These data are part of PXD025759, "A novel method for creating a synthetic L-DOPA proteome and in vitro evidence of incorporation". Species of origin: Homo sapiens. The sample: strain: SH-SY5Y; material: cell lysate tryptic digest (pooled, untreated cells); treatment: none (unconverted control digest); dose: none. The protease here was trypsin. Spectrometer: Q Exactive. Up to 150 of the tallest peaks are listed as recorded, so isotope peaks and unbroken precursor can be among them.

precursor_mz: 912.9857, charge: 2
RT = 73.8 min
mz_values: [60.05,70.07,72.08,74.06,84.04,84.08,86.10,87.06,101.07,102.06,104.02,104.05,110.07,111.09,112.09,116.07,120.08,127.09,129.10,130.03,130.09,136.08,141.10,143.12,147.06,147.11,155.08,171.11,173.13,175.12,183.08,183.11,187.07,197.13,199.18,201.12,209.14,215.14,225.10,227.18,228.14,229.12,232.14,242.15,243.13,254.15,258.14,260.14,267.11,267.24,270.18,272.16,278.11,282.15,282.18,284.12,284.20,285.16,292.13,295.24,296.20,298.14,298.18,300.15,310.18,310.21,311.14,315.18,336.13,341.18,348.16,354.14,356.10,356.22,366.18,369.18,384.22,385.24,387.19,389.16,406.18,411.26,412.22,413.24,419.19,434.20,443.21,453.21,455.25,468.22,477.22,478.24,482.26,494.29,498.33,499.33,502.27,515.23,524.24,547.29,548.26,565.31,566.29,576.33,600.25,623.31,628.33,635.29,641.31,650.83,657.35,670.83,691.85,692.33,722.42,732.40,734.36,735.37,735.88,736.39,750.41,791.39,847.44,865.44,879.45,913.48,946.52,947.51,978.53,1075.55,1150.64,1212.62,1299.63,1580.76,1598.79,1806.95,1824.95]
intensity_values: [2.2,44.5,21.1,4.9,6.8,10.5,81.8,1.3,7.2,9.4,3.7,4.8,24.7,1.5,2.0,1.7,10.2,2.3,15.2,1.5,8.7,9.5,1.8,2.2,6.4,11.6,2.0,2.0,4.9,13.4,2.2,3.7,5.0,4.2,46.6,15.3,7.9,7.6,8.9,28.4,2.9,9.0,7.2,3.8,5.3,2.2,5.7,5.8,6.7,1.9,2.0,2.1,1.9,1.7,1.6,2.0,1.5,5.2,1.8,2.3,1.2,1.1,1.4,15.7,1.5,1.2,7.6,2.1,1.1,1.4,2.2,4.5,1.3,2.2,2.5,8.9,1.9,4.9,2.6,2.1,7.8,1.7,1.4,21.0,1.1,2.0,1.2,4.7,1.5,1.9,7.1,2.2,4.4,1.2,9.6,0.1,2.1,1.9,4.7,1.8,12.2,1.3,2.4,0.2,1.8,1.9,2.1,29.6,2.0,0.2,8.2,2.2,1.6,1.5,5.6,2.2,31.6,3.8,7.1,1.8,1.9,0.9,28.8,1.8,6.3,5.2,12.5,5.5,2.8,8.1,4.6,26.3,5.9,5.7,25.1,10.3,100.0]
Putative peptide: LIEGLSHEVIVSAAC[Propionamide]GR, 99%
Modifications: propionamide on C15
Chemical formula: C78H133N23O25S
Monoisotopic mass: 1823.9564 Da
Precursor mass error: +0.3 ppm
Organism: Homo sapiens
Order taken from the database: L5-S6
Labelled peaks: immonium S (60.05), immonium V (72.08), immonium E-H2O (84.04), immonium L/I (86.10), immonium E (102.06), immonium H (110.07), immonium R-NH3 (112.09), int GL-CO (143.12), int GL (171.11), int LS-CO (173.13), y1 (175.12), int LS-H2O (183.11), int EG (187.07), a2 (199.18), int LS (201.12), int IE-CO (215.14), int SH (225.10), b2 (227.18), int EV (229.12), y2 (232.14), int IE (243.13), int GLS (258.14), int HE (267.11), int IEG-H2O (282.15), int IEG (300.15), int SHE-H2O (336.13), int HEV-H2O (348.16), int SHE (354.14), b3 (356.22), int HEV (366.18), a4 (385.24), int EGLS (387.19), y3-NH3 (389.16), y3 (406.18), b4 (413.24), int SHEV (453.21), y4 (477.22), y5 (548.26), y6 (635.29), y12-H2O^2 (641.31), a7 (722.42), b7-H2O (732.40), y7 (734.36), b7 (750.41), y15-NH3^2 (791.39), y8 (847.44), b8 (879.45), y9 (946.52), b9 (978.53), y10 (1075.55), y11 (1212.62), y15 (1598.79), p (1824.95)